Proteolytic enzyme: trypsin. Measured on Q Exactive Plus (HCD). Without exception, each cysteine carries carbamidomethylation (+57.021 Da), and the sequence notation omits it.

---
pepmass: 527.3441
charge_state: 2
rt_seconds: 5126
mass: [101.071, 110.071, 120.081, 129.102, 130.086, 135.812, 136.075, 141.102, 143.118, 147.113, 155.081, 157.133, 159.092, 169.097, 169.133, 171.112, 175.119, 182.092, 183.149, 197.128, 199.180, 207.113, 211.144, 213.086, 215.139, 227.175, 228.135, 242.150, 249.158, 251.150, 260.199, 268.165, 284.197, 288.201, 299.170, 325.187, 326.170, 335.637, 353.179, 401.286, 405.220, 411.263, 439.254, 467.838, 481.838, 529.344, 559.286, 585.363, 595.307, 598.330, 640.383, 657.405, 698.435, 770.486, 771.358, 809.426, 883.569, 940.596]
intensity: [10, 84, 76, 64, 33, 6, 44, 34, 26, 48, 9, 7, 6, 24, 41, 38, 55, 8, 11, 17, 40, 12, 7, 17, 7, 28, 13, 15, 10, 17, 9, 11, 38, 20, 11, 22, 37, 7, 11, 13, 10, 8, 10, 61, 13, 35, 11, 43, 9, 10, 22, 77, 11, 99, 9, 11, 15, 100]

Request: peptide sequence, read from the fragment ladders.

The neutral mass is 1052.674 Da for the 2+ precursor at m/z 527.3441.

y ladder as read from the C-terminus, with water plus a proton (19.018) as the base:
y1 175.119: +156.101 = R
y2 288.201: +113.082 = L/I
y3 401.286: +113.085 = L/I
y4 529.344: +128.058 = Q
y5 657.405: +128.061 = Q
y6 770.486: +113.081 = L/I
y7 883.569: +113.083 = L/I
y8 940.596: +57.027 = G
Interval from the last y ion to the full peptide (MH+): 113.08 = L/I

b series (read from the N-terminus; start 1.007, a proton):
b2 171.112: +170.105 = a gap (could be A + V, or G + L/I, in either order)
b3 284.197: +113.085 = L/I

Sequence matched: IGILQQLLR (theoretical mass 1052.671 Da). The masses do not tell L from I, so that choice is not read from the ladders.

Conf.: confident, 99%
What each peak is:
ion	m/z
imm. Q	101.071
a2	143.118
b2	171.112
y1	175.119
b3	284.197
y2	288.201
y3	401.286
y4	529.344
y5	657.405
y6	770.486
y7	883.569
y8	940.596